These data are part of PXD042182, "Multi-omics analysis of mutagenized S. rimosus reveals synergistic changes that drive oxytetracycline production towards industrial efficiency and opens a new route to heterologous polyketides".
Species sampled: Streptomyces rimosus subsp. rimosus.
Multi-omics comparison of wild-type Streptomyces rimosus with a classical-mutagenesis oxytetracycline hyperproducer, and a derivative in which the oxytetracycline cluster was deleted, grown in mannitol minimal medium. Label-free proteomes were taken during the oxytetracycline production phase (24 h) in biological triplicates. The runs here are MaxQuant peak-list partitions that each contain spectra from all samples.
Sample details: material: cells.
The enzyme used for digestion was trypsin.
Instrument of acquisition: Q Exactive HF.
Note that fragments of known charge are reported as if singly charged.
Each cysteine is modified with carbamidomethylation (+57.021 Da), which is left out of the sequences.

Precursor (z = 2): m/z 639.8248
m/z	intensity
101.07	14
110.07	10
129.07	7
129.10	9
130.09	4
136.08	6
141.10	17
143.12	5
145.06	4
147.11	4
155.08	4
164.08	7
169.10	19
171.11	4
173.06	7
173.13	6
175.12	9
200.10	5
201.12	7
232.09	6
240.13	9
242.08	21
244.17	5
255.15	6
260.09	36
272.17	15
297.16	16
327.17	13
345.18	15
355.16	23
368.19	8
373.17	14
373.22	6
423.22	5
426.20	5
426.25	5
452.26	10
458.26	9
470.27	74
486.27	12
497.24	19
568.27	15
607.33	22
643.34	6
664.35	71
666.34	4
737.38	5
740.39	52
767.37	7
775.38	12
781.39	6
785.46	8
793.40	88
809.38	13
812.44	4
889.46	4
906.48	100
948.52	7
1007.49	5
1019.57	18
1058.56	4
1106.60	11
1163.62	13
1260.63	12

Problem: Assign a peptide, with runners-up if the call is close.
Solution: N[Deamidated]GSLLEGHPTPR
Estimated confidence: secure

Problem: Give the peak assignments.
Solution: [(110.07, "Imm-H"), (145.06, "a2"), (173.06, "b2"), (173.13, "internal SL-CO"), (175.12, "y1"), (201.12, "internal SL"), (232.09, "a3"), (242.08, "b3-H2O"), (255.15, "y2-NH3"), (260.09, "b3"), (272.17, "y2"), (345.18, "a4"), (355.16, "b4-H2O"), (373.17, "b4"), (373.22, "y3"), (452.26, "y4-H2O"), (470.27, "y4"), (607.33, "y5"), (664.35, "y6"), (775.38, "y7-H2O"), (781.39, "a8"), (793.40, "y7"), (809.38, "b8"), (906.48, "y8"), (1007.49, "b10"), (1019.57, "y9"), (1106.60, "y10"), (1163.62, "y11")]

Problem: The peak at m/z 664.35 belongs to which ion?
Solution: The ion y6 accounts for m/z 664.35: the last 6 residues (GHPTPR), charge 1+.